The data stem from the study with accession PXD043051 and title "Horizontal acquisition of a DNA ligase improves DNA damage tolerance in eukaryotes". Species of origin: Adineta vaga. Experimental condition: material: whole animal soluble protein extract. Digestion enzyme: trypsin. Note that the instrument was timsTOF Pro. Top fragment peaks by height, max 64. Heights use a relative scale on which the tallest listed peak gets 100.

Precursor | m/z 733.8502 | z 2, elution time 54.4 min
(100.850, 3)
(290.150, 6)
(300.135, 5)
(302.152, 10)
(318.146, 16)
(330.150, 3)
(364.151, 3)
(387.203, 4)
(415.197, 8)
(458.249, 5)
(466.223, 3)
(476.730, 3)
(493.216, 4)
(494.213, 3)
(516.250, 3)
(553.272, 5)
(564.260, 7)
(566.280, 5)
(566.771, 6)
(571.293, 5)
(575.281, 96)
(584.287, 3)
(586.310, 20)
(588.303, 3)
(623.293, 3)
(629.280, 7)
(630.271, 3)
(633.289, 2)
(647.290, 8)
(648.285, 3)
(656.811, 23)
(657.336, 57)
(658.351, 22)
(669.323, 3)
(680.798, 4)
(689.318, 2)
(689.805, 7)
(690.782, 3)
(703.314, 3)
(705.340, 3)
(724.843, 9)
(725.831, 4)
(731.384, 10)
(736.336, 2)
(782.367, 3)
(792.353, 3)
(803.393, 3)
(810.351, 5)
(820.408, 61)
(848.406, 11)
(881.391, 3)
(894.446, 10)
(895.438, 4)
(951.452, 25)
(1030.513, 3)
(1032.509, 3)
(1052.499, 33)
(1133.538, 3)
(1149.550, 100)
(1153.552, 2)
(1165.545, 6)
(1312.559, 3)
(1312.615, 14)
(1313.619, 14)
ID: GPYPTMYAQRPW
Reliability: confident
Modified residues: none; Molecular formula: C69H95N17O17S; Monoisotopic mass: 1465.6813 Da; Precursor error: +3.1 ppm; Intensity explained: 70%; Cleavages seen: 10 of 11; Neutral mass: 1465.686 Da; Specificity: one end was not made by the enzyme; Order taken from the database: P11-W12
Assignments: a3 (290.150) | b3-18 (300.135) | y2 (302.152) | b3 (318.146) | internal PTM (330.150) | a4 (387.203) | b4 (415.197) | y3 (458.249) | b5 (516.250) | y9-18(2+) (566.280) | y9-17(2+) (566.771) | y9(2+) (575.281) | y4 (586.310) | b11-17(2+) (623.293) | b6-18 (629.280) | b6 (647.290) | y10(2+) (656.811) | y11(2+) (705.340) | prec-18(2+) (724.843) | y6-17 (803.393) | b7 (810.351) | y6 (820.408) | b8 (881.391) | y7 (951.452) | y8 (1052.499) | y9 (1149.550) | b10 (1165.545) | y10 (1312.615) | y10 13C (1313.619)